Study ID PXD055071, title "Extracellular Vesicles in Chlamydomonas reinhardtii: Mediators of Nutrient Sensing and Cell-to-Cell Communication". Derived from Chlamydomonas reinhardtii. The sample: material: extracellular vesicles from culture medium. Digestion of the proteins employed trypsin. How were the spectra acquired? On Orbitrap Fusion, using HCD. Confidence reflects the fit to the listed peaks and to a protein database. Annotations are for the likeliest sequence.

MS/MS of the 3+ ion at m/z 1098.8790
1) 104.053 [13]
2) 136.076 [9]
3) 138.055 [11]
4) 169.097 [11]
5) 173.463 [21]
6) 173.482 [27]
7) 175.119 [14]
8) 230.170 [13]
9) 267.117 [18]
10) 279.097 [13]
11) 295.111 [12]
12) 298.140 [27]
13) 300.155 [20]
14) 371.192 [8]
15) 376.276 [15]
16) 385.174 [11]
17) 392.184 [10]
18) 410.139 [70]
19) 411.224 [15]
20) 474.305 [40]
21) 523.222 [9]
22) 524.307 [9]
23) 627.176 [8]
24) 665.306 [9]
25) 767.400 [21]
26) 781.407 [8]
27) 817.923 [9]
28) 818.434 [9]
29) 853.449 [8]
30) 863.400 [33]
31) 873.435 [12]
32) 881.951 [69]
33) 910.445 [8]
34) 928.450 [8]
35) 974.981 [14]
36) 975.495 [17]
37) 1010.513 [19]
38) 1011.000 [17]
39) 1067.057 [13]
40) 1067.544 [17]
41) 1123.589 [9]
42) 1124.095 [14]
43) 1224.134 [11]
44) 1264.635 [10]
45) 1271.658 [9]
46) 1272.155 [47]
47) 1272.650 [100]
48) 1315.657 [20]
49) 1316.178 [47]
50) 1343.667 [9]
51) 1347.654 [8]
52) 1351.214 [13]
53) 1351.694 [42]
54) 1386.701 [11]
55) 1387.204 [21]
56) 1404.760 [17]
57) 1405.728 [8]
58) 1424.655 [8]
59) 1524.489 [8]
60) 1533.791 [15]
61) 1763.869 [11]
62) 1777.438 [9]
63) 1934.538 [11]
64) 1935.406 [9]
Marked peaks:
175.119: y1
474.305: y4
863.400: y7
1533.791: y11
767.400: y11^2
817.923: y12^2
853.449: y13^2
881.951: y14^2
974.981: y16^2
1010.513: y17^2
1123.589: y19^2
1272.155: y22^2
1315.657: y23^2
1386.701: y25^2
295.111: b2
410.139: b3
523.222: b4
873.435: y14-17^2
1264.635: b23-18^2
267.117: a2
169.097: PA internal
279.097: YD internal
298.140: PAE internal
300.155: DLA internal
371.192: DLAA internal
385.174: SPAE internal
392.184: YDL internal
411.224: PAEI internal
524.307: PAEIL internal
104.053: imm M
136.076: imm Y
230.170: whole tag
1124.095: y19^2 isotope
1272.650: y22^2 isotope
1387.204: y25^2 isotope
Rank 1: MYDLAASPAEILAADGATPTK[TMT6plex]DNC[Carbamidomethyl]DSVIR 0.99
Molecular formula: C137[13C]4H229N36[15N]O49S2
Explained intensity: 65%